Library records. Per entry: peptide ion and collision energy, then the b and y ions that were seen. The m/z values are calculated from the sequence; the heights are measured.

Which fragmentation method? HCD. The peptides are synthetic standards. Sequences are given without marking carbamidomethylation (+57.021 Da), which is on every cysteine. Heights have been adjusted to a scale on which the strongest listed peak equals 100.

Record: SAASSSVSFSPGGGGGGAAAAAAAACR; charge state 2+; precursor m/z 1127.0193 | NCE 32
159.076: 4 "b2"
175.119: 4 "y1"
230.114: 5 "b3"
317.146: 5 "b4"
335.150: 5 "y2"
404.178: 3 "b5"
406.187: 7 "y3"
477.224: 10 "y4"
491.210: 3 "b6"
548.261: 11 "y5"
590.278: 3 "b7"
619.298: 11 "y6"
671.818: 16 "y17++"
677.310: 1 "b8"
690.335: 9 "y7"
715.334: 3 "y18++"
761.372: 10 "y8"
824.378: 2 "b9"
832.409: 8 "y9"
903.447: 2 "y10"
911.411: 1 "b10"
960.468: 4 "y11"
1017.489: 5 "y12"
1074.511: 8 "y13"
1131.532: 7 "y14"
1188.554: 7 "y15"
1245.575: 9 "y16"
1342.628: 100 "y17"
1429.660: 41 "y18"
1576.729: 16 "y19"
1663.760: 27 "y20"
1762.829: 4 "y21"
1849.861: 3 "y22"

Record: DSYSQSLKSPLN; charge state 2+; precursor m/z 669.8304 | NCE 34
133.061: 100 "y1"
203.066: 53 "b2"
246.145: 15 "y2"
343.198: 95 "y3"
366.130: 35 "b3"
430.230: 51 "y4"
443.753: 2 "y8++"
453.162: 33 "b4"
455.219: 2 "b8++"
498.735: 5 "b9++"
547.262: 8 "b10++"
558.325: 50 "y5"
581.220: 7 "b5"
603.804: 5 "b11++"
668.252: 13 "b6"
671.409: 23 "y6"
758.441: 41 "y7"
781.336: 8 "b7"
886.499: 9 "y8"
909.431: 5 "b8"
973.531: 22 "y9"
996.463: 43 "b9"
1206.600: 6 "b11"

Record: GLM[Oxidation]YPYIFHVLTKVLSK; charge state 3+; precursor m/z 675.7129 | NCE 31
147.113: 3 "y1"
171.113: 16 "b2"
234.145: 9 "y2"
318.148: 31 "b3"
347.229: 7 "y3"
446.297: 4 "y4"
481.212: 2 "b4"
512.829: 3 "y9++"
574.392: 2 "y5"
586.364: 3 "y10++"
642.906: 6 "y11++"
675.440: 5 "y6"
724.437: 7 "y12++"
772.964: 100 "y13++"
788.524: 11 "y7"
854.495: 57 "y14++"
887.592: 7 "y8"
928.013: 27 "y15++"
1024.651: 10 "y9"
1171.720: 10 "y10"
1284.804: 2 "y11"